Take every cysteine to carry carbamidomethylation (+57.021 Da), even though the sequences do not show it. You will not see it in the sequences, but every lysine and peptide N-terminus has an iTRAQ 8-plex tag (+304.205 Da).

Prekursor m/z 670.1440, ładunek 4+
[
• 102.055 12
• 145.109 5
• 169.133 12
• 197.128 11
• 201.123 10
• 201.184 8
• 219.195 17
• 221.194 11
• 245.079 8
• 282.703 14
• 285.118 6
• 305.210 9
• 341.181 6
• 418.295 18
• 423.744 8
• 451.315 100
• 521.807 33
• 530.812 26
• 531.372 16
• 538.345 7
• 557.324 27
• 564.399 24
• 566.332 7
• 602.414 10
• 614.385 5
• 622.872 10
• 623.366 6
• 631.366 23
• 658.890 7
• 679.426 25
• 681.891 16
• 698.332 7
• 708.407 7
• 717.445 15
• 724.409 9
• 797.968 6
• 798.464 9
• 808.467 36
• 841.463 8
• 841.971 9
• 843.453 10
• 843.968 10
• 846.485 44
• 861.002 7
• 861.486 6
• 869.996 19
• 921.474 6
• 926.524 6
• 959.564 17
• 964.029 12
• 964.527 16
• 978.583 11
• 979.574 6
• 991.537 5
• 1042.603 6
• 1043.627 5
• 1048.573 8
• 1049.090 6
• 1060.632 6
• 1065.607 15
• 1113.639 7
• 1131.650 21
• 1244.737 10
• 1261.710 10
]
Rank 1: IIADEITAIATPVSGIEDLK
Confidence: 99%
Elemental formula: C106[13C]14H205N27[15N]2O38; Mass error: +2.2 ppm; Bond coverage: 16 of 19; Source protein: Nuclear-encoded-like protein of chloroplast gro (CPN60_2, B7FRS0); Organism: Phaeodactylum tricornutum; Neutral mass: 2676.547 Da; Stretches of unproven order: T7-A8, P12-V13, G15-I16
Explained peaks: 451.32 (y1) | 564.40 (y2) | 282.70 (y2++) | 679.43 (y3) | 808.47 (y4) | 978.58 (y6) | 1065.61 (y7) | 1261.71 (y9) | 631.37 (y9++) | 681.89 (y10++) | 418.30 (b1) | 531.37 (b2) | 602.41 (b3) | 717.45 (b4) | 846.49 (b5) | 959.56 (b6) | 1131.65 (b8) | 1244.74 (b9) | 1048.57 (y7-NH3) | 708.41 (y11-H2O++) | 1042.60 (b7-H2O) | 1113.64 (b8-H2O) | 169.13 (PV-CO internal) | 197.13 (PV internal) | 341.18 (PVSG internal) | 102.06 (immonium E) | 305.21 (tag ion)

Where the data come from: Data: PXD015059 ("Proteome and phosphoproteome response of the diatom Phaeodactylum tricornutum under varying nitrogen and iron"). Sampled organism(s): Phaeodactylum tricornutum. Proteins were cut into peptides with trypsin. The peptides were measured on LTQ Orbitrap Velos.